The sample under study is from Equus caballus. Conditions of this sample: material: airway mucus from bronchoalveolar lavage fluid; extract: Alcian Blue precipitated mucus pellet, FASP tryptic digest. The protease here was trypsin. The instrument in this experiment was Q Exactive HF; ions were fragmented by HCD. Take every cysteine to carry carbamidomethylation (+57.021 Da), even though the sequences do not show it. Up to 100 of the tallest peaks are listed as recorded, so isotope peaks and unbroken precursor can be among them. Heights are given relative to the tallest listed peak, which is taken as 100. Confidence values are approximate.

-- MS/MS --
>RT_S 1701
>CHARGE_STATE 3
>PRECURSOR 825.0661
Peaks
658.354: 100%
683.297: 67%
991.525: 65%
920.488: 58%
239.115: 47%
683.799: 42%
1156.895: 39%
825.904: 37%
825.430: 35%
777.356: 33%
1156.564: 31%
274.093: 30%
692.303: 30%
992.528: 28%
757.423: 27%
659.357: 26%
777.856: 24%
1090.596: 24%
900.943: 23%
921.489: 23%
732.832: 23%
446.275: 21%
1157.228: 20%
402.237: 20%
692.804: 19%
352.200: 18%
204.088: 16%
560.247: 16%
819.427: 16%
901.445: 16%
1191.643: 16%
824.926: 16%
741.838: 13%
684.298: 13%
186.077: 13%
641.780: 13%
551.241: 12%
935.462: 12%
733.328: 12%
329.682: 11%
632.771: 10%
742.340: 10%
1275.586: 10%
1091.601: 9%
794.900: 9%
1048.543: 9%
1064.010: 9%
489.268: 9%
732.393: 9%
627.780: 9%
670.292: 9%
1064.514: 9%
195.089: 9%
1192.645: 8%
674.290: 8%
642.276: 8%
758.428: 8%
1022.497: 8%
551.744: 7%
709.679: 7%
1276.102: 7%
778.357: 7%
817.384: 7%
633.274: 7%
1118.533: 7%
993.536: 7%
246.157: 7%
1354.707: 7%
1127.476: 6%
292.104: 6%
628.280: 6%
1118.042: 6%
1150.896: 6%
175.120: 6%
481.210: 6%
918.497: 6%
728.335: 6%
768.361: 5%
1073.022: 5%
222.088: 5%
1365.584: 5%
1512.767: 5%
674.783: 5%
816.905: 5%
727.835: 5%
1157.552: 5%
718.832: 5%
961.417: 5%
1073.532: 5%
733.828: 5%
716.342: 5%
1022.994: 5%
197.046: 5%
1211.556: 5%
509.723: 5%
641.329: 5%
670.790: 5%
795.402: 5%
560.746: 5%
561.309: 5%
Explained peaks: 175.120 -> y1 +R | 446.275 -> y4 +LTG | 658.354 -> y6 +PD | 329.682 -> y6++ | 757.423 -> y7 +V | 920.488 -> y8 +Y | 991.525 -> y9 +A | 1090.596 -> y10 +V | 1191.643 -> y11 +T | 1354.707 -> y12 +Y | 1512.767 -> y14 +GT | 1118.042 -> y20++ | 239.115 -> b2 +TH | 352.200 -> b3 +I | 961.417 -> b8 | 481.210 -> b8++ | 509.723 -> b9++ +G | 560.247 -> b10++ +T | 641.780 -> b11++ +Y | 692.303 -> b12++ +T | 741.838 -> b13++ +V | 777.356 -> b14++ +A | 641.329 -> y6-NH3 | 551.241 -> b10-H2O++ | 632.771 -> b11-H2O++ | 1365.584 -> b12-H2O | 683.297 -> b12-H2O++ | 732.832 -> b13-H2O++ | 551.744 -> b10-H2O++ M+1 | 560.746 -> b10++ M+1 | 633.274 -> b11-H2O++ M+1 | 642.276 -> b11++ M+1 | 659.357 -> y6 M+1 | 683.799 -> b12-H2O++ M+1 | 684.298 -> b12-H2O++ M+2 | 692.804 -> b12++ M+1 | 733.328 -> b13-H2O++ M+1 | 733.828 -> b13-H2O++ M+2 | 742.340 -> b13++ M+1 | 758.428 -> y7 M+1 | 777.856 -> b14++ M+1 | 778.357 -> b14++ M+2 | 921.489 -> y8 M+1 | 992.528 -> y9 M+1 | 993.536 -> y9 M+2 | 1091.601 -> y10 M+1 | 1118.533 -> y20++ M+1 | 1192.645 -> y11 M+1
Top hit: THIQDNHDGTYTVAYVPDLTGR
Match confidence: 0.99
Formula: C107H161N31O37
Precursor mass error: +3.8 ppm
Bond coverage: 13 of 21
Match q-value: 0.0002
Residues whose order the peaks leave open: T1-H2, Q4-D8, P17-D18, L19-G21